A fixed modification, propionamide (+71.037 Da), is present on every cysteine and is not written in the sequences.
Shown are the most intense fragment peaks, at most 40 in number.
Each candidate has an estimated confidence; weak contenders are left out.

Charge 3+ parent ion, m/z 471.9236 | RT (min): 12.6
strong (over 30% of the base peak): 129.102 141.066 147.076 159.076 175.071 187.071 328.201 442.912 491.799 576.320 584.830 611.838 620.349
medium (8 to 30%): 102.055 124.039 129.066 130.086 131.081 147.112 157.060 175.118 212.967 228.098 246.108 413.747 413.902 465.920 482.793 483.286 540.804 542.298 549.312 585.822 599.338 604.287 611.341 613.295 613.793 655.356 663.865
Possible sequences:
1) SSAADTRPTVRPR (prob. 99%)
Precursor error: +0.4 ppm | Protein: NADH dehydrogenase [ubiquinone] iron-sulfur protein 3, mitochondrial (NDUFS3, P23709) | Residues: 40-52 | Species: Bos taurus | Residues whose order the peaks leave open: T6-P12
Assignments: 131.081: internal-SA-CO | 141.066: internal-SA-H2O | 147.076: a2+ | 157.060: b2-H2O+ | 159.076: internal-SA | 175.071: b2+ | 175.118: y1+ | 187.071: internal-AD | 228.098: b3-H2O+ | 246.108: b3+ | 413.902: y11+++ | 442.912: y12+++ | 465.920: precursor-H2O+++ | 482.793: y8-H2O++ | 483.286: y8-NH3++ | 491.799: y8++ | 540.804: y9-NH3++ | 549.312: y9++ | 576.320: y10-NH3++ | 584.830: y10++ | 611.341: y11-H2O++ | 611.838: y11-NH3++ | 620.349: y11++ | 655.356: y12-NH3++ | 663.865: y12++

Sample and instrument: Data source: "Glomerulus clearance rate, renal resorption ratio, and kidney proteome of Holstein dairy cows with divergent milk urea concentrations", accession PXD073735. The origin of the sample is Bos taurus. Sample conditions: strain: German Holstein; material: kidney cortex and medulla; medium: total mixed ration, 15% crude protein. Enzymatic digestion was performed using trypsin. Instrument: Q Exactive HF.